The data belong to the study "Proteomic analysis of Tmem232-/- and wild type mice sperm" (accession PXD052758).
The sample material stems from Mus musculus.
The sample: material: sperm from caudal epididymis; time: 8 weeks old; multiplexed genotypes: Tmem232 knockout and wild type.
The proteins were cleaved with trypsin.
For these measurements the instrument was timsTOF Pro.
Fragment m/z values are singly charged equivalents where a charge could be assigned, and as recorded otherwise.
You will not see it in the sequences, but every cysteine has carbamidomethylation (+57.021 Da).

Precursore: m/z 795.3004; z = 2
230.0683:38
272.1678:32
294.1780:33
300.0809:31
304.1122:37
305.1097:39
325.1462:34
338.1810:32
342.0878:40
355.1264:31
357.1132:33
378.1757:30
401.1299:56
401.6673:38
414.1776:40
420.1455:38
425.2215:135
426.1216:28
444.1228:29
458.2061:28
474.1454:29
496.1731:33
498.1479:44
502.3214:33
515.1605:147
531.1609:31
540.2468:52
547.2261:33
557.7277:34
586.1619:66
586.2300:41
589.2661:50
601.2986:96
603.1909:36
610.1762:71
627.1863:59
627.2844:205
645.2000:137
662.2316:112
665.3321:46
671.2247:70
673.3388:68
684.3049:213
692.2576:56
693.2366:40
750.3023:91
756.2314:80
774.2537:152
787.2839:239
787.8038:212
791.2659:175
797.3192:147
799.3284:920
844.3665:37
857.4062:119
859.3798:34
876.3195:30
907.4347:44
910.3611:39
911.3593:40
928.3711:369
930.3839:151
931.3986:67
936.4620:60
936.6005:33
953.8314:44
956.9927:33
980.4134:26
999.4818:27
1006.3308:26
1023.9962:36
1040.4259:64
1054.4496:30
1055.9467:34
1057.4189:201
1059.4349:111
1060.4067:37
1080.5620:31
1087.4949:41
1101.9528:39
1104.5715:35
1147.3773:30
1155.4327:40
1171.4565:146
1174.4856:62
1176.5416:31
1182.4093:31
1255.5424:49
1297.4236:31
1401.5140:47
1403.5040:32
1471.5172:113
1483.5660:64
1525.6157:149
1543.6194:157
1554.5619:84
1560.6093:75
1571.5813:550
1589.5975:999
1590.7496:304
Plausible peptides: {"TSDDNEEN[Deamidated]GSDMFK": 0.99}
Chemical formula: C62H92N16O31S | Explained intensity: 46% | Observed mass: 1588.586 Da | Order not shown by the fragments: T1-S2, F13-K14
Peaks accounted for: {"y2": 294.1780, "b3": 304.1122, "b4-H2O": 401.1299, "y3": 425.2215, "internal DDNE": 474.1454, "y4": 540.2468, "y10++": 586.2300, "y5": 627.2844, "b6-NH3": 645.2000, "b6": 662.2316, "y6": 684.3049, "y12-H2O++": 692.2576, "b7-NH3": 774.2537, "b7": 791.2659, "y7": 799.3284, "y8-H2O": 910.3611, "y8-NH3": 911.3593, "y8": 928.3711, "y9": 1057.4189, "b11-H2O": 1147.3773, "y10": 1171.4565, "y12": 1401.5140, "y13-NH3": 1471.5172, "precursor": 1589.5975}